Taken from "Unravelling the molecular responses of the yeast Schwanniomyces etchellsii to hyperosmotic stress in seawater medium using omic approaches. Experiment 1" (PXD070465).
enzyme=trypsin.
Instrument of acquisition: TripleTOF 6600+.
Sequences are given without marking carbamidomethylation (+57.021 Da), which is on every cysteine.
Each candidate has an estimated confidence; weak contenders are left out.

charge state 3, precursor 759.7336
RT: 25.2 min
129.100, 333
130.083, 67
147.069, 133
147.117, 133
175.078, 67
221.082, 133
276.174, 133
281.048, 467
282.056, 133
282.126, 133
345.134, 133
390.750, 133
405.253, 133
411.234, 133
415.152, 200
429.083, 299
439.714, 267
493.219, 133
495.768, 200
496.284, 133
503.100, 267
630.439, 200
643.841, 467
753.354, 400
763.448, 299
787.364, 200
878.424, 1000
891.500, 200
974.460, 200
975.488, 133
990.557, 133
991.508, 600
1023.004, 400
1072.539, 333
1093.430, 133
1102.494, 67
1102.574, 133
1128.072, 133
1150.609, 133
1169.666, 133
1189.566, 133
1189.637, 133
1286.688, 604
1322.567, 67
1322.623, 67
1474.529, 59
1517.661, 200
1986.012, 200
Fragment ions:
m/z 405.25: b3+
m/z 439.71: b7++
m/z 643.84: y11++
m/z 878.42: b7+
m/z 991.51: b8+
m/z 1189.64: y10+
m/z 1286.69: y11+
m/z 1986.01: y17+
What it could be: {"KYISEQEIPSDDLEKLIEK": "strong"}
Modifications: none | Chemical formula: C101H165N23O36 | Calculated mass: 2276.1788 Da | Share of listed intensity explained: 32% | Cleavages seen: 5 of 18 | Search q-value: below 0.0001 | Precursor neutral mass: 2276.179 Da | Order not shown by the fragments: K1-Y2, S4-E7, S10-K19